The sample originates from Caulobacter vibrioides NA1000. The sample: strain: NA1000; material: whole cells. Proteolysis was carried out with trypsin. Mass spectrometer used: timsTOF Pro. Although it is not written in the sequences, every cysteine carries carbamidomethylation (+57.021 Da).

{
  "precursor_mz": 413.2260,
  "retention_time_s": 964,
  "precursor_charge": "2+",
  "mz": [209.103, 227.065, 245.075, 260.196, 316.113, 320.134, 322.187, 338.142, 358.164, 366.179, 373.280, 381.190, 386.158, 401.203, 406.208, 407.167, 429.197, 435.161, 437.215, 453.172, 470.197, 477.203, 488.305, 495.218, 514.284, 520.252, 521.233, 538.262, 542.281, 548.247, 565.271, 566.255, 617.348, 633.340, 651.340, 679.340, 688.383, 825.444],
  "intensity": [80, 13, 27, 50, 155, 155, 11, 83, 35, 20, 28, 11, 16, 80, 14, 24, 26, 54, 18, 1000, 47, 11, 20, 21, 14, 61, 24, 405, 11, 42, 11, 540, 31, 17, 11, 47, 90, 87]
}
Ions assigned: 260.196 y2; 373.280 y3; 488.305 y4; 617.348 y5; 688.383 y6; 209.103 b2; 338.142 b3; 453.172 b4; 566.255 b5; 679.340 b6; 320.134 b3-H2O; 435.161 b4-H2O; 548.247 b5-H2O; 538.262 a5; 651.340 a6; 825.444 precursor; 227.065 internal ED-H2O; 245.075 internal ED; 316.113 internal AED; 429.197 internal AEDI
Candidate peptides:
  HAEDIIK - 0.99
Formula: C36H60N10O12
Intensity explained: 87%
Bonds covered: 6 of 6
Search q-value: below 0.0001
From protein: ATP-dependent Clp protease proteolytic subunit (clpP, B8GX16)
Observed mass: 824.437 Da
Stretches of unproven order: none